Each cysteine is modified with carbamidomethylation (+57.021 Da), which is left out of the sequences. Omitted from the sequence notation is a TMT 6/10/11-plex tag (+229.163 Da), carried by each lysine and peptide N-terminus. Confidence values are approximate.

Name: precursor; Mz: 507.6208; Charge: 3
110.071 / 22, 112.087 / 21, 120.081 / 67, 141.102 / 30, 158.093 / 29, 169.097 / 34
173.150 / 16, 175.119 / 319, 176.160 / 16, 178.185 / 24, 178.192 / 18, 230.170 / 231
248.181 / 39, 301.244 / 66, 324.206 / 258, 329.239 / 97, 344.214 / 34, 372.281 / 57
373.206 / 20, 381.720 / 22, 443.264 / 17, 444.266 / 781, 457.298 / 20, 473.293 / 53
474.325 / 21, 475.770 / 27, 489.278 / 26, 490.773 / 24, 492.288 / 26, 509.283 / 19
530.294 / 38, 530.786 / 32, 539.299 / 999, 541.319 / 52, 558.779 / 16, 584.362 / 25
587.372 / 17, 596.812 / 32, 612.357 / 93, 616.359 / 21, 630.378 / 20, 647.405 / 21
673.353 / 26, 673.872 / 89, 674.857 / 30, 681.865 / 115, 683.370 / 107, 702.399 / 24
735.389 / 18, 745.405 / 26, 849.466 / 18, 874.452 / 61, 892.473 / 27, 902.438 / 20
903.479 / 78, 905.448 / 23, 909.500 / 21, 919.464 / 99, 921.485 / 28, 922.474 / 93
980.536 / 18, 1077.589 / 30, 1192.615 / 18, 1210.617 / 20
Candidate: VDPAFDKDR - 0.99
Elemental formula: C62[13C]8H111N15[15N]2O20 | Theoretical neutral mass: 1519.8400 Da | Precursor error: +0.4 ppm | Intensity explained: 79% | Bond coverage: 8 of 8 | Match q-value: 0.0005 | Protein: Mitochondrial import inner membrane translocase subunit TIM44 (TIMM44, O43615) | Taxon: Homo sapiens | Measured neutral mass: 1519.841 Da | Residues the ladder does not order: none
Assigned peaks:
112.09 imm. R-NH3
120.08 imm. F
141.10 internal-PA-CO
158.09 y1-NH3
169.10 internal-PA
175.12 y1
230.17 cleaved tag
301.24 a1
324.21 y3^2
329.24 b1
373.21 y4-NH3^2
381.72 y4^2
444.27 b2
473.29 internal-DK
490.77 y6^2
530.29 y7-H2O^2
530.79 y7-NH3^2
539.30 y7^2
541.32 b3
584.36 a4
596.81 y8^2
612.36 b4
616.36 b7^2
630.38 y3-NH3
647.41 y3
673.87 b8^2
735.39 internal-FDKD
745.41 y4-NH3
874.45 b6
892.47 y5-NH3
903.48 internal-PAFDKD
909.50 y5
980.54 y6
1077.59 y7
1192.62 y8

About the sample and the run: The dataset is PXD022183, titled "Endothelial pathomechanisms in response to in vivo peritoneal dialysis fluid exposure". Sample from Homo sapiens. The study examines how exposure to conventional glucose-based peritoneal dialysis fluid changes the proteome of peritoneal vascular endothelium. Omental arterioles were micro-dissected from biopsies of children on peritoneal dialysis and of age-matched controls with normal renal function, then compared by TMT multiplexed proteomics; a parallel in vitro endothelial cell model tested dialysis fluid with and without alanyl-glutamine. The enzyme used for digestion was trypsin. The peptide ions were fragmented by HCD; the mass spectrometer was Q Exactive.